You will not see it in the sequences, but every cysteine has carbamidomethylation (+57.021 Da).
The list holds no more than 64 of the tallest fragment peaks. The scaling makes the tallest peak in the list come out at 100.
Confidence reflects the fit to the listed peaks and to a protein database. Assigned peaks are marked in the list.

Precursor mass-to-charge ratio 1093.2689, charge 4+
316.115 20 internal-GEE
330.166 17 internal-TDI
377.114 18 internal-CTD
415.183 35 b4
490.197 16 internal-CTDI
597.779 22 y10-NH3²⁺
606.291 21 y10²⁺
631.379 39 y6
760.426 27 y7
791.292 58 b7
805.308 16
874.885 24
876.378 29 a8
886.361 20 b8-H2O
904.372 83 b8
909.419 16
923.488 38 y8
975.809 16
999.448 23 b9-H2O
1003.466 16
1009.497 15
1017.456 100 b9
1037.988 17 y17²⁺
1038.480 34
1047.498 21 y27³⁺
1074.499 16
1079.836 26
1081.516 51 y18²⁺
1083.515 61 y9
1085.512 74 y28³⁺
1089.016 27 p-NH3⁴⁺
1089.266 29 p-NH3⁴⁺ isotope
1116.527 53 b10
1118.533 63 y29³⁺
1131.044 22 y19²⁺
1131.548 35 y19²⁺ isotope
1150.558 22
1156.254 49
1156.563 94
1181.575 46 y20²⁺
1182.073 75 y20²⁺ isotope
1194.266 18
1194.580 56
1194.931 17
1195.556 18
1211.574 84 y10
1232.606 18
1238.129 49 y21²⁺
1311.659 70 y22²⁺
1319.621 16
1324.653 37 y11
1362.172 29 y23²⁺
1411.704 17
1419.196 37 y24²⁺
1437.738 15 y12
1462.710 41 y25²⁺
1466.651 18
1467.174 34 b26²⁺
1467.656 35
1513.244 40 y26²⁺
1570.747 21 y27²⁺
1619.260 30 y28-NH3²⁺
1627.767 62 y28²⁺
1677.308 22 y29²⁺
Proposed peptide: VGEECTDILVNDTSNTFLTVSHDQQELIQCYEGGEIKK, probability 99%
PTMs: only the fixed ones
Intensity explained: 75%
Cleavages seen: 23 of 37
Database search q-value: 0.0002
From protein: RNA polymerase-associated protein LEO1 (LEO1, P38439)
Protein's organism: Saccharomyces cerevisiae

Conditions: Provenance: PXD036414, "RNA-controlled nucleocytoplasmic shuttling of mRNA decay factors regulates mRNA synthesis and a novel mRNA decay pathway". Biological source: Saccharomyces cerevisiae. Sample conditions: treatment: anti-FLAG pull-down (bait Xrn1-FLAG); extract: SDS-PAGE in-gel tryptic digest. Proteolysis was carried out with trypsin. The spectra come from Q Exactive, and fragmentation was by HCD.